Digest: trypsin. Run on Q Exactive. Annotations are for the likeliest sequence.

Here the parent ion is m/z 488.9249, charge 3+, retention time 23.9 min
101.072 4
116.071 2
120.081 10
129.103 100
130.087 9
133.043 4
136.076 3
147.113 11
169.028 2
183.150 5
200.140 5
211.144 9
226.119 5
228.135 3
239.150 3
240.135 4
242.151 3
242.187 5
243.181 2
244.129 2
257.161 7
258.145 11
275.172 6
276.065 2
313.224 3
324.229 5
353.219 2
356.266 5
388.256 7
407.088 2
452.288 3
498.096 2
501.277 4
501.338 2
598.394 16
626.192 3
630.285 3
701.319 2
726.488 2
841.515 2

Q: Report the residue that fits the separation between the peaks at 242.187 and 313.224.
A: Gap of 71.037 observed, consistent with residue mass 71.037 for alanine (A).

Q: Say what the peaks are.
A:
- 147.113: y1 +K
- 275.172: y2 +Q
- 388.256: y3 +L
- 501.338: y4 +L
- 598.394: y5 +P
- 726.488: y6 +K
- 841.515: y7 +D
- 501.277: y8 2+ +C[+57.0215]
- 242.187: b2 +LK
- 313.224: b3 +A
- 129.103: y1-H2O
- 130.087: y1-NH3
- 257.161: y2-H2O
- 258.145: y2-NH3
- 324.229: internal-PLL
- 452.288: internal-PLLQ
- 498.096: internal-AC[+47.9847]C[+57.0215]D
- 101.072: Imm-Q
- 133.043: Imm-C(cam)

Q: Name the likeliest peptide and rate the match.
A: LKAC[+47.9847]C[+57.0215]DKPLLQK (high)

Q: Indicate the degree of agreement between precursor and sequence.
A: We calculate m/z 488.9232, so the error is +3.6 ppm.

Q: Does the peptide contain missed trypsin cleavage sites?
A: Uncut after K2; total 1.